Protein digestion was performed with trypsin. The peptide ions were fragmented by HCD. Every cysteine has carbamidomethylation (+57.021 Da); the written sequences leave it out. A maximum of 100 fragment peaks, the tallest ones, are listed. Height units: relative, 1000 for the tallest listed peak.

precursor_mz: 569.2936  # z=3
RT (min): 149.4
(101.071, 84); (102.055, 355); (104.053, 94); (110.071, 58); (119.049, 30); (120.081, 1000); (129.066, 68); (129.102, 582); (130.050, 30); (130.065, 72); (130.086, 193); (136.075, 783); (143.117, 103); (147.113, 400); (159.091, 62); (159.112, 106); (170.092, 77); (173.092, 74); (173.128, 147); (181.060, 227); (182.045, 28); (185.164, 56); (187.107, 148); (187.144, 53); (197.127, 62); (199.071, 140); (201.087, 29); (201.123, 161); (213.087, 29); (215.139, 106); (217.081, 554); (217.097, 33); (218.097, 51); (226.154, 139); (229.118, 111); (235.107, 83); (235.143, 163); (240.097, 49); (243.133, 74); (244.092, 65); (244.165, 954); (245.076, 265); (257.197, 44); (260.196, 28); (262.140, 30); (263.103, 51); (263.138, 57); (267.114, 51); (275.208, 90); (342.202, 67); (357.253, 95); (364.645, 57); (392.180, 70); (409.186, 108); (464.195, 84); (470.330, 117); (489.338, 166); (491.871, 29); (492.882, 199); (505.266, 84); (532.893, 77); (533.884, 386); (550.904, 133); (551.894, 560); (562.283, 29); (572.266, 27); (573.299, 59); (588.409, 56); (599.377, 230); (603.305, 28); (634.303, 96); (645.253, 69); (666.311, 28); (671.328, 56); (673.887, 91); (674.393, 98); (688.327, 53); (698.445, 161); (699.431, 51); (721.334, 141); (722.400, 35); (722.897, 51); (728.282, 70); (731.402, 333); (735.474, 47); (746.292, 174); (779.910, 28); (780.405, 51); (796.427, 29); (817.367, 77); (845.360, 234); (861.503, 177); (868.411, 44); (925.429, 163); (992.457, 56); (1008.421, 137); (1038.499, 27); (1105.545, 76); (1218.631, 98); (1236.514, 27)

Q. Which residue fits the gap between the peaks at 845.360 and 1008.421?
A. Measured gap 163.061 versus residue mass 163.063: a match to tyrosine (Y).

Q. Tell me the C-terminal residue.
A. Lysine, i.e. K.

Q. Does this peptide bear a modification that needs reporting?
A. None.

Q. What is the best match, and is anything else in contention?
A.
* DEDERTVYVELLPK: 0.99

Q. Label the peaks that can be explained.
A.
- 102.06: immonium E
- 129.10: y1-H2O
- 130.09: y1-NH3
- 136.08: immonium Y
- 147.11: y1
- 217.08: a2
- 226.15: y2-H2O
- 244.17: y2
- 245.08: b2
- 342.20: int. VEL
- 357.25: y3
- 364.65: b6-H2O 2+
- 392.18: int. YVE
- 470.33: y4
- 505.27: int. YVEL
- 599.38: y5
- 645.25: b5
- 666.31: b11-H2O 2+
- 673.89: y11 2+
- 674.39: y11 2+ isotope
- 698.45: y6
- 722.40: y12-H2O 2+
- 722.90: y12-NH3 2+
- 728.28: b6-H2O
- 731.40: y12 2+
- 746.29: b6
- 817.37: a7
- 845.36: b7
- 861.50: y7
- 1008.42: b8
- 1236.51: b10